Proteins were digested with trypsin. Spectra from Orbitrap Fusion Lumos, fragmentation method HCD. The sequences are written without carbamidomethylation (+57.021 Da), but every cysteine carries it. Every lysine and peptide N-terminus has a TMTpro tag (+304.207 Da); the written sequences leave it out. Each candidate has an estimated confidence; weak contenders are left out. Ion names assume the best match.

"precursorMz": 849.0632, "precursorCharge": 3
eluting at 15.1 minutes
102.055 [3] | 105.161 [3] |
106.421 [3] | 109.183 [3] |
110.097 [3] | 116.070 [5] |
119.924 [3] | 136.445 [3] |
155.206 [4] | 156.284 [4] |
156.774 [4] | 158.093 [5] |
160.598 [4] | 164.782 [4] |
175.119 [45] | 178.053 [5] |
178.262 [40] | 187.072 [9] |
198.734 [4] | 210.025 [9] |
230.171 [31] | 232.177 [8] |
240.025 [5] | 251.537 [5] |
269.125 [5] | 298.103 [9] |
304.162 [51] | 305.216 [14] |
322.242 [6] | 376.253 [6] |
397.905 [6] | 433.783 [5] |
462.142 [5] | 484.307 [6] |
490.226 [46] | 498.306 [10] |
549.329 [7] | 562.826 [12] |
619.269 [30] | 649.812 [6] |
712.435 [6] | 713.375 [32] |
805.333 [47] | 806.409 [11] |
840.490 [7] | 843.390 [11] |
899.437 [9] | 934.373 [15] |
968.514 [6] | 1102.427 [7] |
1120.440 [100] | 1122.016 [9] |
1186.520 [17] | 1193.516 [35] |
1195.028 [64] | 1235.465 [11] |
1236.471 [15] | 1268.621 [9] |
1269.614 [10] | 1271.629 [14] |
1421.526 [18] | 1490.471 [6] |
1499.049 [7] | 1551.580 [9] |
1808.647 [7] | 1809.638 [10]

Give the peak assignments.
- 175.119: y1
- 304.162: y2
- 490.226: y4
- 619.269: y5
- 805.333: y7
- 934.373: y8
- 1120.440: y10
- 1235.465: y11
- 1421.526: y13
- 1808.647: y16
- 433.783: b2^2
- 498.306: b3^2
- 562.826: b4^2
- 713.375: b7^2
- 806.409: b9^2
- 899.437: b11^2
- 158.093: y1-NH3
- 1102.427: y10-H2O
- 843.390: precursor-NH3^3
- 187.072: internal EG
- 102.055: Imm-E
- 305.216: cleaved tag
- 1236.471: y11 13C
- 1809.638: y16 13C

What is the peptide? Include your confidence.
KEEEGEDGEEGEEGEER - secure

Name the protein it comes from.
SH3 domain-binding glutamic acid-rich protein (Sh3bgr, Q9WUZ7), residues 159 to 175.

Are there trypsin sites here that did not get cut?
Missed cleavages: 1; C-terminal to K1.